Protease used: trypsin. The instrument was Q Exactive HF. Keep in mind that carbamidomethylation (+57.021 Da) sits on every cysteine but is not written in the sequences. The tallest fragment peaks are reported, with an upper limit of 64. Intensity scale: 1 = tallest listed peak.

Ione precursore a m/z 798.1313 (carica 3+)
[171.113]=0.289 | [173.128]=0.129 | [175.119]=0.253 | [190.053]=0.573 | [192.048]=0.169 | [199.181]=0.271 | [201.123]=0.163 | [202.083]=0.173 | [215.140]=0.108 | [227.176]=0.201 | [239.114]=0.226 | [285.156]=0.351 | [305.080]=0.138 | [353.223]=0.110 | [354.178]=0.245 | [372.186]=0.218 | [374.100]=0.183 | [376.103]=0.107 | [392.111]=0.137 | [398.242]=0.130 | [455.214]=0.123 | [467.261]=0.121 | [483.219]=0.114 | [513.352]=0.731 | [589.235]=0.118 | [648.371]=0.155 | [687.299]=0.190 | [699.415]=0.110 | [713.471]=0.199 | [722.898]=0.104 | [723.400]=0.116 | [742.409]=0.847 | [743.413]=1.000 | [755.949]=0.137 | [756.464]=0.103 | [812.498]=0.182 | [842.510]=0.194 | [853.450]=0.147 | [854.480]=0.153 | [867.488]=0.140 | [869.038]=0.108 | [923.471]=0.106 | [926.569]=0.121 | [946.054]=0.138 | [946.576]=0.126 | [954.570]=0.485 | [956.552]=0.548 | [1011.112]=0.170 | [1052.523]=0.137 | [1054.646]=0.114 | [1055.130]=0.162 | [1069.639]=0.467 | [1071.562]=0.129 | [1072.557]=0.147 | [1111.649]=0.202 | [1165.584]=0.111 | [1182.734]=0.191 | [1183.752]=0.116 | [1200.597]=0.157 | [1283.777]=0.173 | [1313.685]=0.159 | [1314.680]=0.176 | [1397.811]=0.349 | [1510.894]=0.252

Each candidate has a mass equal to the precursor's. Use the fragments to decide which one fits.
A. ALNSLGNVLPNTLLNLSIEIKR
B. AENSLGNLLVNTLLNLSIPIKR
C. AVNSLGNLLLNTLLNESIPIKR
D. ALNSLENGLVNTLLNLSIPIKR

Answer C: AVNSLGNLLLNTLLNESIPIKR. Looking at matched b and y ions, we get 4 for A, 3 for B, 20 for C and 3 for D.

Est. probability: 90%
Peak labels: 171.113 b2, 173.128 internal SL-CO, 175.119 y1, 199.181 internal LL-CO, 201.123 internal SL, 202.083 internal NS, 215.140 internal TL, 227.176 internal LL, 285.156 b3, 354.178 b4-H2O, 372.186 b4, 398.242 internal LGNL, 467.261 b5-H2O, 513.352 y4, 699.415 y12++, 713.471 y6, 755.949 y13++, 812.498 y14++, 842.510 y7, 869.038 y15++, 946.054 y17-NH3++, 954.570 y17++, 956.552 y8, 1011.112 y18++, 1069.639 y9, 1111.649 y20++, 1182.734 y10, 1283.777 y11, 1397.811 y12, 1510.894 y13